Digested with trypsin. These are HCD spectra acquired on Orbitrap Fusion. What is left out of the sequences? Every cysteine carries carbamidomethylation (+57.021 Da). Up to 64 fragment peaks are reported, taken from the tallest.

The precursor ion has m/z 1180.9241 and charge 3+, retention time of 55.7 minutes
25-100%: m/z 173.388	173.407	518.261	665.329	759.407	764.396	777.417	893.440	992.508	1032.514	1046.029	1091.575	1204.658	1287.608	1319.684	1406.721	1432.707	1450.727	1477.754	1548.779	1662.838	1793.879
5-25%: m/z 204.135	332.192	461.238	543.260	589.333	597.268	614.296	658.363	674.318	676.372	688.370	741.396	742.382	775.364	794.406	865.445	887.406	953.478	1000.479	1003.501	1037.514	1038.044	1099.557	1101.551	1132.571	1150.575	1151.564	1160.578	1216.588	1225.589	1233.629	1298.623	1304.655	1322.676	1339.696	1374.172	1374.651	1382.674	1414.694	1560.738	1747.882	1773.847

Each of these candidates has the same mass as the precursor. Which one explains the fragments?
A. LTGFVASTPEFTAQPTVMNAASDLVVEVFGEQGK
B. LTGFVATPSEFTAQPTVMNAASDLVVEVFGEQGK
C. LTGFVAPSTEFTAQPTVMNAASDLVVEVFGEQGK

A (LTGFVASTPEFTAQPTVMNAASDLVVEVFGEQGK). Counting the matched b and y ions gives 26 for A, 23 for B and 23 for C.

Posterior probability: 99%
Peak annotations: y9+ 992.51, b14+ 1450.73, y8+ 893.44, y14+ 1477.75, y13+ 1406.72, y6+ 665.33, y10+ 1091.58, y20++ 1046.03, y5+ 518.26, y17+ 1793.88, b8-H2O+ 759.41, b8+ 777.42, y12+ 1319.68, y7+ 764.40, y16+ 1662.84, y11+ 1204.66, b14-H2O+ 1432.71, y15+ 1548.78, int PEFTAQ 674.32, b6+ 589.33, y26++ 1382.67, b13-H2O+ 1304.66, b17+ 1747.88, b11+ 1150.58, b13+ 1322.68, y20-NH3++ 1037.51, y4+ 461.24, b10+ 1003.50, y3+ 332.19, y21-NH3++ 1101.55, y26-NH3++ 1374.17, int PTVMN 543.26, b12-H2O+ 1233.63, int PTVMNA 614.30, y2+ 204.14, b11-H2O+ 1132.57, b7+ 676.37, b7-H2O+ 658.36